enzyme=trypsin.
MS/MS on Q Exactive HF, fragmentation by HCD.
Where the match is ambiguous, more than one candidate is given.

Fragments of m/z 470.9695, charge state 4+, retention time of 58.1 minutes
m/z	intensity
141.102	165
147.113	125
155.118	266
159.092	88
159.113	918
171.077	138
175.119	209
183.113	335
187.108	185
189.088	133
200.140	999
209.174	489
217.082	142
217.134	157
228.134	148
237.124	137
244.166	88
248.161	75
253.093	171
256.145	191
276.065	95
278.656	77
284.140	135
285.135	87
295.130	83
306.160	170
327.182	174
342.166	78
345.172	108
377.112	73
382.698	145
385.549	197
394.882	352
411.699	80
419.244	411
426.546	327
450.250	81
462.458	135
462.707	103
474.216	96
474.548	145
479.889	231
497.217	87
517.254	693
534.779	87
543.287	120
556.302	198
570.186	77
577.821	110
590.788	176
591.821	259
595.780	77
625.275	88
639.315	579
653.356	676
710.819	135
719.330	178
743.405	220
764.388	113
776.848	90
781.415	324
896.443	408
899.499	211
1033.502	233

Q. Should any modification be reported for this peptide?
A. Yes, this peptide has carbamidomethylation on C5.

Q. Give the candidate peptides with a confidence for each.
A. NLTDC(cam)PFHDQPHLMR (0.99)

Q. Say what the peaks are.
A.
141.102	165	n/a
147.113	125	n/a
155.118	266	n/a
159.092	88	n/a
159.113	918	n/a
171.077	138	n/a
175.119	209	y1+
183.113	335	n/a
187.108	185	n/a
189.088	133	internal-TD-CO
200.140	999	a2+
209.174	489	n/a
217.082	142	internal-TD
217.134	157	n/a
228.134	148	b2+
237.124	137	n/a
244.166	88	n/a
248.161	75	n/a
253.093	171	internal-HD
256.145	191	n/a
276.065	95	internal-DC(cam)
278.656	77	y4++
284.140	135	n/a
285.135	87	internal-FH
295.130	83	n/a
306.160	170	y2+
327.182	174	y5++
342.166	78	n/a
345.172	108	y8+++
377.112	73	internal-TDC(cam)
382.698	145	y6-NH3++
385.549	197	n/a
394.882	352	n/a
411.699	80	n/a
419.244	411	y3+
426.546	327	y10+++
450.250	81	n/a
462.458	135	n/a
462.707	103	n/a
474.216	96	n/a
474.548	145	n/a
479.889	231	y11+++
497.217	87	internal-PFHD
517.254	693	y8++
534.779	87	n/a
543.287	120	n/a
556.302	198	y4+
570.186	77	n/a
577.821	110	n/a
590.788	176	y9++
591.821	259	n/a
595.780	77	n/a
625.275	88	internal-PFHDQ
639.315	579	y10++
653.356	676	y5+
710.819	135	y11-NH3++
719.330	178	y11++
743.405	220	n/a
764.388	113	y6-NH3+
776.848	90	y12++
781.415	324	y6+
896.443	408	y7+
899.499	211	n/a
1033.502	233	y8+

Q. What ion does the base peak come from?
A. m/z 200.140 = a2+; the first 2 residues (NL), charge 1+, minus CO.

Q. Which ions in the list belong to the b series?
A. b2.

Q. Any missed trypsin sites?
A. There are none.